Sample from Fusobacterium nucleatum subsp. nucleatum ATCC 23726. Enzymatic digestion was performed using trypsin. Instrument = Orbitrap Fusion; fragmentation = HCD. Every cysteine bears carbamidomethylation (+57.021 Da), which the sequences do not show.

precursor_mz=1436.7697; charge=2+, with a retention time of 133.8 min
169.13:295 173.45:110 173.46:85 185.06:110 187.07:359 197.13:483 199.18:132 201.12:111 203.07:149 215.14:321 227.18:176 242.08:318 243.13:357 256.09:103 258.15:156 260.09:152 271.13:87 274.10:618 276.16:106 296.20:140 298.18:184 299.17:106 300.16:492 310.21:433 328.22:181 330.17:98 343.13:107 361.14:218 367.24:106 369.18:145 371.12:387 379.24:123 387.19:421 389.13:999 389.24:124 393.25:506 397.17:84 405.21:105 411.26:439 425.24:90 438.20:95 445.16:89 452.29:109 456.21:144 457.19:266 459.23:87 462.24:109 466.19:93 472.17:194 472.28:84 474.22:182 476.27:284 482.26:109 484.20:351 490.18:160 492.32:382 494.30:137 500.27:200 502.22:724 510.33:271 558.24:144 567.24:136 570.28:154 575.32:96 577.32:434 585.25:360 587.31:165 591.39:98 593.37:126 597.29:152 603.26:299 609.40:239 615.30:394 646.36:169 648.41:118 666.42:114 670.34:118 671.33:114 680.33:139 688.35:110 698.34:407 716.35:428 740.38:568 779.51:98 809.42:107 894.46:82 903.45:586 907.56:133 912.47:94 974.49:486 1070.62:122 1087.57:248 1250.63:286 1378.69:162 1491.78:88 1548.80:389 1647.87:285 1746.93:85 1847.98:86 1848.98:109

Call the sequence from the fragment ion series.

Precursor m/z 1436.7697 at 2+ works out to 2871.525 Da neutral mass.

The y series goes from the C-terminus, and its starting value is water plus a proton (19.018):
y2 276.16: +257.14 = a mass that would fit E + K, or R + T
y3 389.24: +113.08 = L/I
y4 476.27: +87.03 = S
y5 577.32: +101.05 = T
y6 740.38: +163.06 = Y
y7 903.45: +163.07 = Y
y8 974.49: +71.04 = A
y9 1087.57: +113.08 = L/I
y10 1250.63: +163.06 = Y
y11 1378.69: +128.06 = Q
y12 1491.78: +113.09 = L/I
y13 1548.80: +57.02 = G
y14 1647.87: +99.07 = V
y15 1746.93: +99.06 = V
y16 1847.98: +101.05 = T
From the final y ion to the whole peptide (MH+): 1024.55 = a gap that this step does not resolve

Reading the b ions from the N-terminus, with a proton (1.007) as the start:
b2 203.07: +202.06 = a mass that would fit A + M, or D + S
b3 260.09: +57.02 = G
b4 389.13: +129.04 = E
b5 502.22: +113.09 = L/I
b6 615.30: +113.08 = L/I
b7 716.35: +101.05 = T
b9 912.47: +196.12 = a mass that would fit P + V

The complement of y 1847.98 lies 113.09 from b 912.47: L/I

Combined: (202.06 Da)GELLT(196.12 Da)LTVVGLQYLAYYTSL(257.14 Da). These steps give only the mass of each gap. Any L could be I.

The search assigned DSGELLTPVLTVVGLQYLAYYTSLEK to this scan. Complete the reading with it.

202.06 Da is DS, whose residues add up to 202.059.
196.12 Da is PV, whose residues add up to 196.121.
257.14 Da is EK, whose residues add up to 257.138.
Calculated mass 2871.516 Da; observed 2871.525 Da.

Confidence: 99%
Labelled peaks: 169.13 internal-PV-CO; 185.06 b2-H2O; 187.07 internal-GE; 197.13 internal-PV; 199.18 internal-LL-CO; 201.12 internal-TV; 203.07 b2; 215.14 internal-LT; 227.18 internal-LL; 242.08 b3-H2O; 243.13 internal-EL; 256.09 internal-SGE-H2O; 258.15 y2-H2O; 260.09 b3; 274.10 internal-SGE; 276.16 y2; 298.18 internal-TPV; 299.17 internal-GLQ; 300.16 internal-GEL; 310.21 internal-PVL; 328.22 internal-LLT; 330.17 internal-SLE; 361.14 a4; 371.12 b4-H2O; 387.19 internal-SGEL; 389.13 b4; 389.24 y3; 405.21 internal-LQY; 411.26 internal-LTPV; 462.24 internal-GLQY; 474.22 a5; 476.27 y4; 484.20 b5-H2O; 502.22 b5; 510.33 internal-PVLTV; 577.32 y5; 587.31 a6; 597.29 b6-H2O; 609.40 internal-PVLTVV; 615.30 b6; 688.35 a7; 698.34 b7-H2O; 716.35 b7; 740.38 y6; 894.46 b9-H2O; 903.45 y7; 912.47 b9; 974.49 y8; 1087.57 y9; 1250.63 y10; 1378.69 y11; 1491.78 y12; 1548.80 y13; 1647.87 y14; 1746.93 y15; 1847.98 y16; 1848.98 y16 isotope